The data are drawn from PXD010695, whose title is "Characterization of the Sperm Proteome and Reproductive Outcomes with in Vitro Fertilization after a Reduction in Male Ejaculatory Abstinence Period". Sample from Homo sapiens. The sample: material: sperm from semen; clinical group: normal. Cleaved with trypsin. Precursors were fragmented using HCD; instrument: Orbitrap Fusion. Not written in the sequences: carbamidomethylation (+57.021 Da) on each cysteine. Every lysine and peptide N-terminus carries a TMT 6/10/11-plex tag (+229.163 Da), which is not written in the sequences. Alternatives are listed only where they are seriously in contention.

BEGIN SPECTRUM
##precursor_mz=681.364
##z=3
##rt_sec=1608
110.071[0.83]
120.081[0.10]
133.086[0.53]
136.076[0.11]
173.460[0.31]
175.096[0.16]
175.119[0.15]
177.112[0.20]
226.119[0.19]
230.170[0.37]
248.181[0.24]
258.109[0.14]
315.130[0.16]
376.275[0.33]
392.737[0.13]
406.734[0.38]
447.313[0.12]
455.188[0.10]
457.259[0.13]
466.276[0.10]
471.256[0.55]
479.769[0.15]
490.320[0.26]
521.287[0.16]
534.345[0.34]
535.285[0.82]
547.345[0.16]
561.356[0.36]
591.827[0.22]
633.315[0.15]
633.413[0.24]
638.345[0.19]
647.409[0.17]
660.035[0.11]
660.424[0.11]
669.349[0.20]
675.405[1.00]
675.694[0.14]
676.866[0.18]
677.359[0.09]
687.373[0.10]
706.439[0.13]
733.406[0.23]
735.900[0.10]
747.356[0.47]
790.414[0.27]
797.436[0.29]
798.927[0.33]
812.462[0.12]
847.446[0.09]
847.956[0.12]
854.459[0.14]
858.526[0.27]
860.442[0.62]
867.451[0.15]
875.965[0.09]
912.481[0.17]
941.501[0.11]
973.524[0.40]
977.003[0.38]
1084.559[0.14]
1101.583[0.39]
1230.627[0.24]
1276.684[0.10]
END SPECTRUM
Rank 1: LFGQHEQLLNNLCAR (confident)
Molecular formula: C86[13C]4H145N26[15N]O25S | Calculated monoisotopic mass: 2041.0730 Da | Bonds covered: 10 of 14 | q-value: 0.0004 | From protein: Cilia- and flagella-associated protein 61 (CFAP61, Q8NHU2) | Residues: 1116-1130 | Neutral mass: 2041.070 Da
Fragment assignments:
Imm-H	110.071
Imm-F	120.081
y1	175.119
cleaved tag	230.170
internal-EQ	258.109
b5²⁺	406.734
b6²⁺	471.256
b2	490.320
b7²⁺	535.285
b3	547.345
b8²⁺	591.827
y5	633.315
a4	647.409
b4	675.405
precursor-NH3³⁺	675.694
y6	747.356
b5	812.462
y7	860.442
b6	941.501
y8	973.524
y9-NH3	1084.559
y9	1101.583
y10	1230.627